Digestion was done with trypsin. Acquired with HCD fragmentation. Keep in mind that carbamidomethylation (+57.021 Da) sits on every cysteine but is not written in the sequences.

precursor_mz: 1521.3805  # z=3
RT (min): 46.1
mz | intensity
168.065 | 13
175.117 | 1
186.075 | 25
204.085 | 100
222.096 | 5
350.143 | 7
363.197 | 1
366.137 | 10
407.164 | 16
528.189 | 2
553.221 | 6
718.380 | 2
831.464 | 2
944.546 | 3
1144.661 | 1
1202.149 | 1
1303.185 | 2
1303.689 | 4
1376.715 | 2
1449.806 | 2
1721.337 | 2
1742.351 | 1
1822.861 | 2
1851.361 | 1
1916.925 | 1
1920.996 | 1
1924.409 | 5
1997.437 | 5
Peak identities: none
Potential peptides: unknown